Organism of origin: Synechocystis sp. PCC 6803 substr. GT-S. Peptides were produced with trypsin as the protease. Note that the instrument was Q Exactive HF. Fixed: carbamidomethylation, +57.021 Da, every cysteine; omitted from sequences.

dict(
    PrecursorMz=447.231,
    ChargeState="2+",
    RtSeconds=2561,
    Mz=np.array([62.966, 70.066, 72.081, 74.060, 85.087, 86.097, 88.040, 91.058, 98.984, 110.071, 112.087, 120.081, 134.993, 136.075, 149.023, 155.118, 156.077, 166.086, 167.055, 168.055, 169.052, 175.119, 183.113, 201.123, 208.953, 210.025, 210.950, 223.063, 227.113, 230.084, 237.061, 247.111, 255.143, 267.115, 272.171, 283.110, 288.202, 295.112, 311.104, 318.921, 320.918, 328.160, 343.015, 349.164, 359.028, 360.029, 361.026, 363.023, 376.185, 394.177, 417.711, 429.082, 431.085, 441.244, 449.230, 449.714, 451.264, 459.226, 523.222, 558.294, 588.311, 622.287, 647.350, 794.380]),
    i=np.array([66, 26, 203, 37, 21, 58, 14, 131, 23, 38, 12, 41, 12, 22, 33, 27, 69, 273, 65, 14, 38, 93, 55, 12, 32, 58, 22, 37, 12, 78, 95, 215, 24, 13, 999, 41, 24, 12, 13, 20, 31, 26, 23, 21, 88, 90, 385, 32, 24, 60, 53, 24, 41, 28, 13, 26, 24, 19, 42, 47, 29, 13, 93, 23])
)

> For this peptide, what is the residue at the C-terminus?
R = arginine.

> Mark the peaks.
70.066 -> imm. P | 72.081 -> imm. V | 86.097 -> imm. L/I | 88.040 -> imm. D | 112.087 -> imm. R-NH3 | 120.081 -> imm. F | 175.119 -> y1 | 183.113 -> b2-CH4SO | 247.111 -> b2 | 255.143 -> y2-NH3 | 267.115 -> int M(+15.99)F-CO | 272.171 -> y2 | 295.112 -> int M(+15.99)F | 376.185 -> int FLD | 394.177 -> b3 | 523.222 -> int M(+15.99)FLD | 558.294 -> b5-CH4SO | 622.287 -> b5 | 647.350 -> y5 | 794.380 -> y6

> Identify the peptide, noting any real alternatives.
VM(+15.99)FLDPR (firm, 99%)

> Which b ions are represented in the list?
b2, b3 and b5.

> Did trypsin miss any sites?
No missed cleavages.